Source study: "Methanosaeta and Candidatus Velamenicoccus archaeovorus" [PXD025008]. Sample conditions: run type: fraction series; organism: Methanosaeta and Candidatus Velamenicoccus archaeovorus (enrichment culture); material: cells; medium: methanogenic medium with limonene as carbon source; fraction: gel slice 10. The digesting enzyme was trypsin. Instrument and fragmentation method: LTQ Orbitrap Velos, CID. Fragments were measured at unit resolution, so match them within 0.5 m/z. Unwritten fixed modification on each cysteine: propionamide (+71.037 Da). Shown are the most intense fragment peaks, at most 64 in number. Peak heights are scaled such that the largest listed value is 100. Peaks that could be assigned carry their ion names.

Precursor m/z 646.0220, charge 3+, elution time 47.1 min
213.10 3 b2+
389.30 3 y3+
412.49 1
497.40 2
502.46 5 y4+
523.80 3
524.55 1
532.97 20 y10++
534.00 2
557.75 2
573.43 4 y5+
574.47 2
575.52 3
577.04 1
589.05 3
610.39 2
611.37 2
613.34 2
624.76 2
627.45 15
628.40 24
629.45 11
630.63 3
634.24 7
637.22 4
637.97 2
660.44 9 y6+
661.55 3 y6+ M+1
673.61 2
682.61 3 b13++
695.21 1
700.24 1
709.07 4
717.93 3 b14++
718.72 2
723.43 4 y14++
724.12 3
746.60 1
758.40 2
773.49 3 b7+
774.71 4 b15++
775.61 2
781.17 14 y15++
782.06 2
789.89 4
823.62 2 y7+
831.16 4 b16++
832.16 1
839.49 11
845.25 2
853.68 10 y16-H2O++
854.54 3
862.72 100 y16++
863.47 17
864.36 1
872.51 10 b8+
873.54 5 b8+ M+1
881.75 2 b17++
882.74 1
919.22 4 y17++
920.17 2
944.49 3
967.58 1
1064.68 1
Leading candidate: VLYDGKPVPGSYSAIITR
Probability: 0.99
Other contenders: none found
Elemental formula: C89H142N22O26
Error: -1.2 ppm
Cleavages seen: 13 of 17
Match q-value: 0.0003
Measured neutral mass: 1935.044 Da
Order not shown by the fragments: G5-P7, P9-S11